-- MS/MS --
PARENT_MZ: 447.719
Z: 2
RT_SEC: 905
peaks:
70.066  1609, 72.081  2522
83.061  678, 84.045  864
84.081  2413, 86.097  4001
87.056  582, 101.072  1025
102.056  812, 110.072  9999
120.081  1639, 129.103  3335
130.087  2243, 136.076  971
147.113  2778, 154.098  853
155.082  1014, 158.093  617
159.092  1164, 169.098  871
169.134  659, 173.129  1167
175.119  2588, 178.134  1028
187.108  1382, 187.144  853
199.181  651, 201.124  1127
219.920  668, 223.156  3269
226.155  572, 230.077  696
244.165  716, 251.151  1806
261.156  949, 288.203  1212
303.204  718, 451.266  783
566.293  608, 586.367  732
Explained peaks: 86.097 immonium L/I, 175.119 y1, 288.203 y2, 101.072 a1, 136.076 immonium Y, 84.045 immonium E-H2O, 102.056 immonium E, 451.266 y3, 158.093 y1-NH3, 566.293 y4
Peptide: QAEDYLR (0.99)
Modifications: none
Elemental formula: C38H59N11O14
Calculated monoisotopic mass: 893.4243 Da
Matched intensity: 22%
Backbone bonds with an ion: 4 of 6
From protein: Transcription elongation factor SPT6 (SPT6, P23615)
Protein positions: 1266-1272
Organism: Saccharomyces cerevisiae
Observed mass: 893.423 Da

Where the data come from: The sample originates from Saccharomyces cerevisiae. Experimental condition: strain: BY4741; material: anti-HA immunoprecipitate of cell lysate; genotype: rub1 deletion expressing HA-tagged P. falciparum NEDD8; treatment: anti-HA immunoprecipitation; medium: YPD; extract: in-gel tryptic digest. Peptides were generated by digestion with trypsin. These are HCD spectra acquired on Q Exactive HF.